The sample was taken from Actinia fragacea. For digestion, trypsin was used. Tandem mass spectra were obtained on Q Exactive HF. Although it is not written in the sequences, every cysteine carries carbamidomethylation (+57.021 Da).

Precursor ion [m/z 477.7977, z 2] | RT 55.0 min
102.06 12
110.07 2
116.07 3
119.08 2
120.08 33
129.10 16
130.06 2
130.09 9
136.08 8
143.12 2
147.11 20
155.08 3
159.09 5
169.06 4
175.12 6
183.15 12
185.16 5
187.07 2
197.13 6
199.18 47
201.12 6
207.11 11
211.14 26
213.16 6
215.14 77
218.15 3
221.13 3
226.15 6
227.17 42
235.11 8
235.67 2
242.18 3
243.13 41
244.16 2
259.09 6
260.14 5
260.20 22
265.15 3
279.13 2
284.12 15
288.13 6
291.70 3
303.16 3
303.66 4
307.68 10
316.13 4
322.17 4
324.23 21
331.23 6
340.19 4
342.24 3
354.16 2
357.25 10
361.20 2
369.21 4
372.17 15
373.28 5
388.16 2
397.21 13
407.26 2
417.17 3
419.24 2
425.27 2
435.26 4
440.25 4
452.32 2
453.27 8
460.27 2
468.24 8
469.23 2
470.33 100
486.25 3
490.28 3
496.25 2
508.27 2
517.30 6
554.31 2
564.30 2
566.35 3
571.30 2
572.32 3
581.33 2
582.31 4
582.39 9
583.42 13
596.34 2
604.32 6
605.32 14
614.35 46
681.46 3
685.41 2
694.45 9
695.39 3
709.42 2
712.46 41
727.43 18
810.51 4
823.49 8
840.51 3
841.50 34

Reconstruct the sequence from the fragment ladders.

With m/z 477.7977 and charge 2+, the precursor has a neutral mass of 953.581 Da.

With water plus a proton (19.018) as the starting point, the y ladder from the C-terminus reads:
y1 147.11: +128.09 = K
y2 260.20: +113.09 = L/I
y3 373.28: +113.08 = L/I
y4 470.33: +97.05 = P
y5 583.42: +113.09 = L/I
y6 712.46: +129.04 = E
y7 841.50: +129.04 = E
What remains between the final y ion and the whole peptide (MH+)? 113.09 = L/I

Beginning at a proton (1.007), read the b ions from the N-terminus:
b2 243.13: +242.12 = a gap that may be E + L/I, or K + N (this step gives no order)
b3 372.17: +129.04 = E
b5 582.31: +210.14 = a gap that may be L/I + P (this step gives no order)
b6 695.39: +113.08 = L/I
Interval from the last b ion to the full peptide (MH+ less H2O): 241.19 = a gap that may be K + L/I (this step gives no order)

Result: LEEIPLLK, 953.580 Da (calculated). The steps do not tell L from I, so the letters chosen there are not shown by the ladders.

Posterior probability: 0.99
Marked peaks: y1 +K at 147.11 | y2 +L at 260.20 | y3 +L at 373.28 | y4 +P at 470.33 | y4^2+ at 235.67 | y5 +I at 583.42 | y6 +E at 712.46 | y7 +E at 841.50 | b2 +LE at 243.13 | b3 +E at 372.17 | b5 +IP at 582.31 | b6 +L at 695.39 | y1-H2O at 129.10 | y1-NH3 at 130.09 | y2-H2O at 242.18 | y4-H2O at 452.32 | y6-H2O at 694.45 | y7-H2O at 823.49 | b3-H2O at 354.16 | b5-H2O at 564.30 | a2 at 215.14 | int IP-CO at 183.15 | int LL-CO at 199.18 | int IP at 211.14 | int LL at 227.17 | int EE at 259.09 | int EIP-H2O at 322.17 | int IPL at 324.23 | int EIP at 340.19 | int EIPL at 453.27 | int EEIP at 469.23 | imm. E at 102.06
Another precursor seems to contribute: EGFTWEVPKPLK/3 at m/z 477.59, with b2 at 187.07 | y3 at 357.25 | y5 at 582.39 | y6 at 681.46 | y7 at 810.51